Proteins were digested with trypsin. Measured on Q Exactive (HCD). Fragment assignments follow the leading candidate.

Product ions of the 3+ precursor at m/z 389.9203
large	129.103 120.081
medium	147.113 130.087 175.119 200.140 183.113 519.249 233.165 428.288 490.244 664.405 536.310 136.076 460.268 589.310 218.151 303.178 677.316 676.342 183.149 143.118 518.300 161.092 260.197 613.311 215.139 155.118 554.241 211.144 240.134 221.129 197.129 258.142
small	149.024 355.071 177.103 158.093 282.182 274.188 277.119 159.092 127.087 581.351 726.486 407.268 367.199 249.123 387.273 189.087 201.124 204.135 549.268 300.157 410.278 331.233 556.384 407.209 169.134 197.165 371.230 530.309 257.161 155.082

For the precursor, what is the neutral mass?
Applying (m/z − 1.00728) × 3 yields 1166.739 Da.

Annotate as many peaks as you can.
y1-H2O+ = 129.103, y1-NH3+ = 130.087, y1+ = 147.113, b2-NH3+ = 183.113, b2+ = 200.140, y2-NH3+ = 201.124, y2+ = 218.151, y3+ = 331.233, y4-H2O+ = 410.278, y4+ = 428.288, y5+ = 556.384, y7+ = 726.486

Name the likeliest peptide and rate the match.
AKELGIKPLAK (prob. 99%)

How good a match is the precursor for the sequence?
The computed m/z is 389.9202; the error is therefore +0.3 ppm.

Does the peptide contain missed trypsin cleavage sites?
The chain stayed uncut after K2, which makes 1.

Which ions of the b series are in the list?
b2.

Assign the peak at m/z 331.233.
The ion y3+ accounts for m/z 331.233: the last 3 residues (LAK), charge 1+.